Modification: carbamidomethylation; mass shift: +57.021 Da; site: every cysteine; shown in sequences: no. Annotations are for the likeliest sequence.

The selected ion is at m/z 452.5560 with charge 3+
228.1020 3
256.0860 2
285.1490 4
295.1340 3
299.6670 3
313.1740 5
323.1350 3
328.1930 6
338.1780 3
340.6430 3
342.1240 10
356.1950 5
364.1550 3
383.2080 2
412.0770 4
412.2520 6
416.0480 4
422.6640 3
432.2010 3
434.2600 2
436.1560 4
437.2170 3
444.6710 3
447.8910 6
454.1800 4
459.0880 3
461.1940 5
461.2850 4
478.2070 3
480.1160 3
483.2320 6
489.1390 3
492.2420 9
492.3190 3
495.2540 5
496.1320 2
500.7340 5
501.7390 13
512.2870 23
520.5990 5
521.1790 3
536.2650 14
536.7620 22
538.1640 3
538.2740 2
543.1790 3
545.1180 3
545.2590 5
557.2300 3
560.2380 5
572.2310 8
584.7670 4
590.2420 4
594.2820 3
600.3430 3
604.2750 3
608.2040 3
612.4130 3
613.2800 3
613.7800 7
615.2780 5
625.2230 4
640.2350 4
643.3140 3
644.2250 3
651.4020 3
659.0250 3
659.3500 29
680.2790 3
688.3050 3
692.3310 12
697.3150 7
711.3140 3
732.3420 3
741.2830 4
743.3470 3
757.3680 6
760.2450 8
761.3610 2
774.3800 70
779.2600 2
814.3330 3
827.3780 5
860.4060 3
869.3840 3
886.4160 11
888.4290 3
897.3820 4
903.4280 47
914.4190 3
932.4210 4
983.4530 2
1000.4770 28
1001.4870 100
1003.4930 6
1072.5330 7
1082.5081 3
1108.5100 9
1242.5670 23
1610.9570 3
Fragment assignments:
mz,ion
285.1490,b3
328.1930,a4
338.1780,b4-H2O
342.1240,internal-PED
356.1950,b4
492.2420,y8-NH3²⁺
495.2540,y4-NH3
500.7340,y8²⁺
512.2870,y4
536.2650,y9²⁺
584.7670,y10-NH3²⁺
590.2420,internal-PEDFT
613.2800,y11-NH3²⁺
659.3500,y5
680.2790,b7-NH3
697.3150,b7
757.3680,y6-NH3
774.3800,y6
886.4160,y7-NH3
903.4280,y7
983.4530,y8-NH3
1000.4770,y8
1242.5670,y11
Peptide call: IGNAPEDFTVHR
Certainty: confident, 99%
Alternatives: nothing close
PTMs: none | Formula: C59H90N18O19 | Calculated mass: 1354.6630 Da | Order not fixed by the main ion series: G2-N3, T9-R12

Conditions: The sample analysed here came from Periconia digitata. The sample: strain: Y3 (CNCM I-4278); material: mycelium. Digestion protease: trypsin. Run on timsTOF Pro.